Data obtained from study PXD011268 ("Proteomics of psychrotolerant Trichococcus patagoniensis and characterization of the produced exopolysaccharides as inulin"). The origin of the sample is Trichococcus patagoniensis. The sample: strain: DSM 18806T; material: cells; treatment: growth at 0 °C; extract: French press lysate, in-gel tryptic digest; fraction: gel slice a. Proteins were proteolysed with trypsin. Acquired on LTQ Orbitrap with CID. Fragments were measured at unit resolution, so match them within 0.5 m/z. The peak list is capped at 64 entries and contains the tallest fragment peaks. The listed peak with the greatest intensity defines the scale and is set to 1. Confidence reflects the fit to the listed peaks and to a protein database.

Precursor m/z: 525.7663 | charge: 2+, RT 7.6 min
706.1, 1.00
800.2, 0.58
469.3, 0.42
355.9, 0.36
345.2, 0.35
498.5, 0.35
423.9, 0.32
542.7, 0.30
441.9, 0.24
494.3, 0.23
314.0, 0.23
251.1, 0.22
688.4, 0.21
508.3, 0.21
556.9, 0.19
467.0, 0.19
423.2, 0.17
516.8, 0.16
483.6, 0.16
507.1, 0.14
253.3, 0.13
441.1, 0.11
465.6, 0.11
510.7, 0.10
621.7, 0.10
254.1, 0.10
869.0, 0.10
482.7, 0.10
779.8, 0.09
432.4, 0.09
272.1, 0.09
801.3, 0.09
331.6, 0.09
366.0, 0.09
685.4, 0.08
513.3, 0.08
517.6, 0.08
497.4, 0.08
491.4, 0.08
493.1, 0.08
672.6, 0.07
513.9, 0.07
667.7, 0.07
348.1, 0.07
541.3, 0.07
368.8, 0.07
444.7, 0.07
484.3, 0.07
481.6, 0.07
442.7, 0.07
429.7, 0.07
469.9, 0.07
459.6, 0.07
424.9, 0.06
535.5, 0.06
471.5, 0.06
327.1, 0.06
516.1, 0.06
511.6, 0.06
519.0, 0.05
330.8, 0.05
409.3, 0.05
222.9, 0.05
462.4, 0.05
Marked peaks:
- b6, 706.1
- y7, 800.2
- y8(2+), 469.3
- y3, 345.2
- b4, 494.3
- b2, 251.1
- y5, 556.9
- precursor-18(2+), 516.8
- y7 iso1, 801.3
- b3, 366.0
- y6, 685.4
- b3-18, 348.1
- y3-18, 327.1
Best hit: IHDQPDPTK [firm]
Modified residues: none; Elemental formula: C45H71N13O16; Monoisotopic mass: 1049.5142 Da; Precursor error: +3.7 ppm; Backbone bonds with an ion: 5 of 8; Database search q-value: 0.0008; Organism: Trichococcus patagoniensis; Neutral mass: 1049.518 Da